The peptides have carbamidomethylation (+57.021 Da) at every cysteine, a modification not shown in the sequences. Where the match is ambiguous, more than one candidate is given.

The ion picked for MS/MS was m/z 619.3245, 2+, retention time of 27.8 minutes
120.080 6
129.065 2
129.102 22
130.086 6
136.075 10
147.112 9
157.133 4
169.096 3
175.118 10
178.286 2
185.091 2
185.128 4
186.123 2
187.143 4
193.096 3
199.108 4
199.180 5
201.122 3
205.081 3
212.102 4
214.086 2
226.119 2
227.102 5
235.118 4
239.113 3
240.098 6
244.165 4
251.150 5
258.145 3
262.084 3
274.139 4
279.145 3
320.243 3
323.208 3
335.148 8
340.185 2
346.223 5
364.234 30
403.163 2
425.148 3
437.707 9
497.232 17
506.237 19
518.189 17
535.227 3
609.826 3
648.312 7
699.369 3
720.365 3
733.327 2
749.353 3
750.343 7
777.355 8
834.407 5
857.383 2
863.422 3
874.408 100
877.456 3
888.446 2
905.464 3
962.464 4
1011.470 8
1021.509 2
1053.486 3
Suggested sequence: ILHPEIAECR
Posterior probability: 0.99
Runners-up: none
Modified residues: only the fixed ones
Chemical formula: C53H88N16O16S
Monoisotopic mass: 1236.6285 Da
Precursor error: +4.8 ppm
Neutral mass: 1236.634 Da
Residues the ladder does not order: A7-E8
Ion assignments:
120.080 6 unknown
129.065 2 unknown
129.102 22 unknown
130.086 6 unknown
136.075 10 unknown
147.112 9 unknown
157.133 4 int. IA-CO
169.096 3 unknown
175.118 10 y1
178.286 2 unknown
185.091 2 unknown
185.128 4 int. IA
186.123 2 unknown
187.143 4 unknown
193.096 3 unknown
199.108 4 int. PE-CO
199.180 5 a2
201.122 3 unknown
205.081 3 unknown
212.102 4 unknown
214.086 2 unknown
226.119 2 unknown
227.102 5 int. PE
235.118 4 int. HP
239.113 3 unknown
240.098 6 unknown
244.165 4 unknown
251.150 5 int. LH
258.145 3 unknown
262.084 3 unknown
274.139 4 unknown
279.145 3 unknown
320.243 3 unknown
323.208 3 unknown
335.148 8 y2
340.185 2 int. PEI
346.223 5 b3-H2O
364.234 30 b3
403.163 2 unknown
425.148 3 unknown
437.707 9 y7^2+
497.232 17 y8-H2O^2+
506.237 19 y8^2+
518.189 17 unknown
535.227 3 y4
609.826 3 unknown
648.312 7 y5
699.369 3 unknown
720.365 3 unknown
733.327 2 unknown
749.353 3 unknown
750.343 7 unknown
777.355 8 y6
834.407 5 unknown
857.383 2 y7-NH3
863.422 3 unknown
874.408 100 y7
877.456 3 unknown
888.446 2 unknown
905.464 3 unknown
962.464 4 unknown
1011.470 8 y8
1021.509 2 unknown
1053.486 3 unknown

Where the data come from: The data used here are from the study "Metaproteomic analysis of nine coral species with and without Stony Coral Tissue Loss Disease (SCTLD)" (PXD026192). Enzyme: trypsin. The mass spectrometer was Orbitrap Fusion Lumos.